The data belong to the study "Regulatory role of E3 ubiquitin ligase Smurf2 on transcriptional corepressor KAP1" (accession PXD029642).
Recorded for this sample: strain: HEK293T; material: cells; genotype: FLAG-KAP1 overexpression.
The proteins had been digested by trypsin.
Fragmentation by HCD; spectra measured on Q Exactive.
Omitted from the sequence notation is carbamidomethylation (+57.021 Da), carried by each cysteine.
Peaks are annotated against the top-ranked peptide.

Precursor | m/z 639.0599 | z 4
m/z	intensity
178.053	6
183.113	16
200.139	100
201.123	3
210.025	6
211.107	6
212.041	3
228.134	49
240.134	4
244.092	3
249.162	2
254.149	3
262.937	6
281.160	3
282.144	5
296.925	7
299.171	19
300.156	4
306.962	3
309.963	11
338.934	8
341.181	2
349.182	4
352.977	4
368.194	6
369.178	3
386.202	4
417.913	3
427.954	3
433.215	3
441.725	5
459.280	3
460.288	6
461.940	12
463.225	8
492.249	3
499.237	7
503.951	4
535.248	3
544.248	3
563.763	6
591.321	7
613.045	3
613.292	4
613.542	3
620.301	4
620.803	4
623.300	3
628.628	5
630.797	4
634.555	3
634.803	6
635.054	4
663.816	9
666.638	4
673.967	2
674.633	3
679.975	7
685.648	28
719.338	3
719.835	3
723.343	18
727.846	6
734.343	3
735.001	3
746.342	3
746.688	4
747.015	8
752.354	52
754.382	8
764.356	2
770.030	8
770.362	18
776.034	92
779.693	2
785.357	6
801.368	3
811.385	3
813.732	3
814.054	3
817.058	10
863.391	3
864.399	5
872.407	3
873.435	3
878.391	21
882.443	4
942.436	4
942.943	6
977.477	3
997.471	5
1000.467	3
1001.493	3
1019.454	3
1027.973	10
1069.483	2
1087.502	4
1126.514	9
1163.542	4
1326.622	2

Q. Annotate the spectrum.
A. [(183.11, "int. SI-H2O"), (200.14, "a2"), (201.12, "int. SI"), (211.11, "b2-NH3"), (228.13, "b2"), (244.09, "int. DQ"), (281.16, "b3-H2O"), (282.14, "b3-NH3"), (299.17, "b3"), (349.18, "y3"), (368.19, "b4-H2O"), (369.18, "b4-NH3"), (386.20, "b4"), (433.22, "y7-NH3++"), (441.73, "y7++"), (463.23, "y4"), (499.24, "y8++"), (535.25, "int. DQYK"), (563.76, "y9++"), (591.32, "y5"), (620.30, "y10++"), (620.80, "y10++ M+1"), (628.63, "y16+++"), (634.56, "precursor-H2O++++"), (634.80, "precursor-NH3++++"), (635.05, "precursor-NH3++++ M+1"), (663.82, "y11++"), (666.64, "y17+++"), (685.65, "y18+++"), (719.34, "y12-NH3++"), (719.84, "y12-NH3++ M+1"), (723.34, "y19+++"), (727.85, "y12++"), (752.35, "y20+++"), (754.38, "y6"), (770.36, "b15-NH3++"), (776.03, "y21+++"), (785.36, "y13++"), (813.73, "y22+++"), (878.39, "y15++"), (882.44, "y7"), (942.44, "y16++"), (942.94, "y16++ M+1"), (997.47, "y8"), (1019.45, "y18-NH3++"), (1027.97, "y18++"), (1126.51, "y9"), (1163.54, "y21++"), (1326.62, "y11")]

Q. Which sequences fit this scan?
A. NLASIGNKGEDQSIEDQYKNSSR
Probability: 0.99

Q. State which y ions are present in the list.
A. y3, y4, y5, y6, y7, y8, y9, y10, y11, y12, y13, y15, y16, y17, y18, y19, y20, y21 and y22.